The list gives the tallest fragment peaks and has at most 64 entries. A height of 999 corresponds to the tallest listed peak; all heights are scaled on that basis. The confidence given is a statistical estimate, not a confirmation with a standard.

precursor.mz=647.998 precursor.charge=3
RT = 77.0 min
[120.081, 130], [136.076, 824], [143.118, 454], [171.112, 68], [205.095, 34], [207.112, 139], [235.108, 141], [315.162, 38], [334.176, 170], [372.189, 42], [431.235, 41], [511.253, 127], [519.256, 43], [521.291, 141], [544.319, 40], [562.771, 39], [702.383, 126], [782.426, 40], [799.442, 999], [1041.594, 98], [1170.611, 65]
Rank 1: GIYAYGFEK[+114.0429]PSAIQQR
Conf.: near certain, 99%
Chemical formula: C88H132N24O26
Intensity explained: 94%
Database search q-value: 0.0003
Observed mass: 1940.972 Da
Order not shown by the fragments: G1-I2, A4-F7, S11-A12, Q14-R16
Labelled peaks: {"120.081": "imm. F", "136.076": "imm. Y", "143.118": "a2+", "171.112": "b2+", "205.095": "internal GF", "207.112": "internal YA-CO", "235.108": "internal YA", "334.176": "b3+", "372.189": "internal EK[+114.0429]", "431.235": "y3+", "511.253": "internal IYAY", "519.256": "internal FEK[+114.0429]", "521.291": "y8++", "544.319": "y4+", "702.383": "y6+", "799.442": "y7+", "1170.611": "y9+"}

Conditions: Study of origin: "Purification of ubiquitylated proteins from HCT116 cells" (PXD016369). The origin of the sample is Homo sapiens. Experimental condition: strain: HCT116; material: cells; health: colon carcinoma; treatment: untreated; dose: 0 M; time: 0 min; extract: di-Gly peptide enrichment of TUBE-captured ubiquitylated proteins. Proteins were digested with trypsin. Spectra from Q Exactive.